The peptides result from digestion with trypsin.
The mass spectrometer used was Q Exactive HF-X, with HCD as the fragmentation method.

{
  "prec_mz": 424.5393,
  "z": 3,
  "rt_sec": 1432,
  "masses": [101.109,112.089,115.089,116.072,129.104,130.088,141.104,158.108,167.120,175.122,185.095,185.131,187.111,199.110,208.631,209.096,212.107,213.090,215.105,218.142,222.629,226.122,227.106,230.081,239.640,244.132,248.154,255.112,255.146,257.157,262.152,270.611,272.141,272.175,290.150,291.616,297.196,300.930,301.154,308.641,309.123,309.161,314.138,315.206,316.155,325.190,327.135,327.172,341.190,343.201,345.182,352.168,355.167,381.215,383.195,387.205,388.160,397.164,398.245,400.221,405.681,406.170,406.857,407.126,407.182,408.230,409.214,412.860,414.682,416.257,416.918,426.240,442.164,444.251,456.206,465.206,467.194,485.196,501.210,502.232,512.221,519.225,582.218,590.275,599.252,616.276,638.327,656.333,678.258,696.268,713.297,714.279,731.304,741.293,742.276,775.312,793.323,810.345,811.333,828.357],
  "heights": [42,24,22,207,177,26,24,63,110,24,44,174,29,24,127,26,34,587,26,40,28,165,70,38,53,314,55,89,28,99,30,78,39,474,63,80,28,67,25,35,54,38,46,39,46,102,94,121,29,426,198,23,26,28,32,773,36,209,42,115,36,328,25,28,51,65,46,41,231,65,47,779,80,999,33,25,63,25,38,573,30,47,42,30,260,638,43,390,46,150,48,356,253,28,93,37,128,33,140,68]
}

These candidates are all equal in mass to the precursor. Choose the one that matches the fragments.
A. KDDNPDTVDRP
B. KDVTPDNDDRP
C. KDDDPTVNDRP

Option B.

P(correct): 99%
Fragment annotation: b4 (444.251), b4-H2O (426.240), y3 (387.205), y5 (616.276), internal-PD (213.090), y4 (502.232), y2 (272.175), b3 (343.201), b6 (656.333), y6-NH3 (714.279), y7-NH3++ (406.170), b2 (244.132), y5-NH3 (599.252), y6 (731.304), y7++ (414.682), y1 (116.072), b2-H2O (226.122), y7-NH3 (811.333), b3-H2O (325.190), internal-PDN (327.135), internal-PDND (442.164), b2-NH3 (227.106), y7 (828.357), a4 (416.257), y6-H2O (713.297), internal-DVT (316.155), internal-TPD (314.138), internal-PD-CO (185.095), b6-H2O (638.327), a1 (101.109), internal-DR (272.141), a3 (315.206), internal-DN (230.081), internal-NDDR (501.210), y7-H2O++ (405.681), y5++ (308.641), y8-H2O++ (456.206), y7-H2O (810.345), b5-H2O++ (262.152), internal-DV-CO (187.111), b4++ (222.629), y2-NH3 (255.146), internal-DV (215.105), y8++ (465.206), imm(R-NH3) (112.089), internal-TP (199.110)